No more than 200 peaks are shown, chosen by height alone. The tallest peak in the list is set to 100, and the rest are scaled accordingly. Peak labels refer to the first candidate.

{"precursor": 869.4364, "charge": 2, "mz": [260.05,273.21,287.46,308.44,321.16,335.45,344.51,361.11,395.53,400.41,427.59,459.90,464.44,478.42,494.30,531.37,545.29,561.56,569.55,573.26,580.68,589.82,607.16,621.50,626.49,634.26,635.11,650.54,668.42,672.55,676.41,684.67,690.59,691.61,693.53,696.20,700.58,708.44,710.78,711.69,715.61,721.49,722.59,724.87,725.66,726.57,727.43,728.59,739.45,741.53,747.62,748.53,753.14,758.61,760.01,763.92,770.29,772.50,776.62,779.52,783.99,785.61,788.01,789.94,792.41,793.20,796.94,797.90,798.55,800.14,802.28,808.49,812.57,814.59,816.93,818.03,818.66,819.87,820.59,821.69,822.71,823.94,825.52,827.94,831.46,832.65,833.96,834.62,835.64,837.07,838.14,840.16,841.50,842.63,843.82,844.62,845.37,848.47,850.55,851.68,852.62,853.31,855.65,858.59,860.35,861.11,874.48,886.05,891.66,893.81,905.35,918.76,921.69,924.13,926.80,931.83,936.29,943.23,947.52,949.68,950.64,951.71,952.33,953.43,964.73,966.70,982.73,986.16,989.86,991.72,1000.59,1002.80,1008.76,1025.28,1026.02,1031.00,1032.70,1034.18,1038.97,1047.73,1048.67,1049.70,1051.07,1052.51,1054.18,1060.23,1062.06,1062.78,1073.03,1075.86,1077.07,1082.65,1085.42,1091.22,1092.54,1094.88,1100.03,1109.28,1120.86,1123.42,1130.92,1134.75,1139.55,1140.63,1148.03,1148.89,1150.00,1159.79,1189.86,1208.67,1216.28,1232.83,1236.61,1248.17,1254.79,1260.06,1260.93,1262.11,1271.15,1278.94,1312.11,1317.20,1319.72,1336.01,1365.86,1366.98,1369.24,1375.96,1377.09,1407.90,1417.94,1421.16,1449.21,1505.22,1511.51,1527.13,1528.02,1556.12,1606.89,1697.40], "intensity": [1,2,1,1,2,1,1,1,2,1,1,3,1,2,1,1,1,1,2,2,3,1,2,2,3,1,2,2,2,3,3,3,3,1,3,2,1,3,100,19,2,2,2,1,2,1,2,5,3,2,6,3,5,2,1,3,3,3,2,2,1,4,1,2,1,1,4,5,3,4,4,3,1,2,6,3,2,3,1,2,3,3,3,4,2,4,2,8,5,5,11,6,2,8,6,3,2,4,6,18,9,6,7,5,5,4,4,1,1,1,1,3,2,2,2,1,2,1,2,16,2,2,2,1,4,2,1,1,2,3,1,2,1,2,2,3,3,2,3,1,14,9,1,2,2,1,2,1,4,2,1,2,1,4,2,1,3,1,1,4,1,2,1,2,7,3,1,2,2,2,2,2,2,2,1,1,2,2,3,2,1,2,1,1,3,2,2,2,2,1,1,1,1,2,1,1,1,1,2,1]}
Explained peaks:
690.59: y6
747.62: y7
834.62: y8
949.68: y9
1260.93: y12
991.72: b10
1365.86: b14
1048.67: y10 or b11
691.61: y6 13C
748.53: y7 13C
835.64: y8 13C
950.64: y9 13C
1262.11: y12 13C
1366.98: b14 13C
Peptide candidates:
1) SM[Oxidation]GADLVVDSGTESLLK (probable, 90%)
Modifications: oxidation on M2
Formula: C72H124N18O29S
Error: +4.6 ppm
Intensity explained: 11%
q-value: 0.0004
Neutral mass: 1736.858 Da

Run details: The sample derives from Selaginella moellendorffii. Sample details: run type: fraction series; material: green tissue; extract: native protein extract, size exclusion chromatography; fraction: SEC fraction 33. The peptides come from proteins digested with trypsin. These spectra were measured on Orbitrap Fusion Lumos. The fragment scans are low resolution (about ±0.5 m/z).